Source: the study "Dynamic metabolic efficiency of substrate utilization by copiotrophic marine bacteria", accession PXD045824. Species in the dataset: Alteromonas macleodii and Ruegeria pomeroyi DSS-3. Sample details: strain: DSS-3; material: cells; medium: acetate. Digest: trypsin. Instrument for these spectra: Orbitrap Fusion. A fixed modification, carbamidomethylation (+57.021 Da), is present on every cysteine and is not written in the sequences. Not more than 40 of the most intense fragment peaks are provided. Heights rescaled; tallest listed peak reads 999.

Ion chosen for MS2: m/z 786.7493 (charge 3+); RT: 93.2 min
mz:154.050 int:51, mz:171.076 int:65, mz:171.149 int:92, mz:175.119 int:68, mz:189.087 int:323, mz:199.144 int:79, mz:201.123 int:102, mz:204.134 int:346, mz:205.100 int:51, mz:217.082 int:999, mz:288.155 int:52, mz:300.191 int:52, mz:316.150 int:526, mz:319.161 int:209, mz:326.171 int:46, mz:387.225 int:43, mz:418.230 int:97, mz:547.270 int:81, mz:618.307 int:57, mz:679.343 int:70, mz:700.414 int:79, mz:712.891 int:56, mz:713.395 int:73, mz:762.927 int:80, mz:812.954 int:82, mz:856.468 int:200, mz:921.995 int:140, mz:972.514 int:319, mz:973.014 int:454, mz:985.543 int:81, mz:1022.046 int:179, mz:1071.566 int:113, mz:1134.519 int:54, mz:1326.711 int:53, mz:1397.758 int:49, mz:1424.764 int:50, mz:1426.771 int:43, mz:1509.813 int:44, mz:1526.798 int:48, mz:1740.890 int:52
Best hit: SEVVTMSTVVVRPNQLAEVDGK
Reliability: confident
PTMs: none; Formula: C100H172N28O35S; Precursor error: +0.0 ppm; Intensity explained: 81%; Bonds covered: 12 of 21; Species: Ruegeria pomeroyi; Residues whose order the peaks leave open: S1-E2, T8-V9, V10-L16, G21-K22
Peak labels: 217.082 b2 | 316.150 b3 | 973.014 y18(2+) M+1 | 204.134 y2 | 189.087 a2 | 972.514 y18(2+) | 319.161 y3 | 856.468 y16(2+) | 1022.046 y19(2+) | 921.995 y17(2+) | 201.123 int VT | 418.230 y4 | 171.149 int VV-28 | 812.954 y15(2+) | 547.270 y5 | 199.144 int VV | 713.395 y13(2+) M+1 | 618.307 y6 | 712.891 y13(2+) | 300.191 int VVT | 288.155 a3 | 387.225 int STVV